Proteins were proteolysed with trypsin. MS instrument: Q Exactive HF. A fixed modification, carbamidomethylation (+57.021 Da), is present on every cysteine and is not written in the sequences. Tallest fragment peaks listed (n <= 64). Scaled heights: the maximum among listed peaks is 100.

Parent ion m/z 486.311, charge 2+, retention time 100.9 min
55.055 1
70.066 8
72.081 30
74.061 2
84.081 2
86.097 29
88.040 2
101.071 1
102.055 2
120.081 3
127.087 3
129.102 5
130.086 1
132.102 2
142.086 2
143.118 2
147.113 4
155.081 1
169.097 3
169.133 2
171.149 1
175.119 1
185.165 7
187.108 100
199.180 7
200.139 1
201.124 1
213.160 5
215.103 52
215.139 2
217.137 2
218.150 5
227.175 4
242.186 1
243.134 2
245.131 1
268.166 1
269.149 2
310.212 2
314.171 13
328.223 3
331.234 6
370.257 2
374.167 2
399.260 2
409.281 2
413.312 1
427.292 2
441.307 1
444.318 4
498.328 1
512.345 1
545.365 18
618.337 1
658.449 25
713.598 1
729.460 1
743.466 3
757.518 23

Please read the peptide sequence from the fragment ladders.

Precursor m/z = 486.311, charge = 2+, neutral mass = 970.607 Da.

From the C-terminus, the y series, with water plus one proton (19.018) as its origin:
y1 147.113: +128.095 = K
y2 218.150: +71.037 = A
y3 331.234: +113.084 = L/I
y4 444.318: +113.084 = L/I
y5 545.365: +101.047 = T
y6 658.449: +113.084 = L/I
y7 757.518: +99.069 = V
Whole peptide (MH+) minus the last y ion: 214.10 = possibly D + V

The b ions, taken from the N-terminus, build up from a proton (1.007):
b2 215.103: +214.096 = possibly D + V
b3 314.171: +99.068 = V

From these steps alone: [214.096]VLTLLAK. L stands for leucine or isoleucine, which have the same mass.

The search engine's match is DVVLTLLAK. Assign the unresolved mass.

DV accounts for the 214.096 gap (calc. 214.095).
Total: 970.606 Da calculated, 970.607 Da from the precursor.

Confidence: 99%
Annotation: 147.113: y1 | 218.150: y2 | 331.234: y3 | 444.318: y4 | 545.365: y5 | 658.449: y6 | 757.518: y7 | 215.103: b2 | 314.171: b3 | 129.102: y1-H2O | 130.086: y1-NH3 | 200.139: y2-H2O | 201.124: y2-NH3 | 427.292: y4-NH3 | 370.257: y7-H2O++ | 88.040: a1 | 187.108: a2 | 185.165: internal VL-CO | 199.180: internal LL-CO | 213.160: internal VL | 215.139: internal LT | 227.175: internal LL | 310.212: internal LTL-H2O | 328.223: internal LTL | 399.260: internal TLLA | 441.307: internal LTLL | 72.081: Imm-V | 74.061: Imm-T | 84.081: Imm-K-NH3 | 86.097: Imm-L/I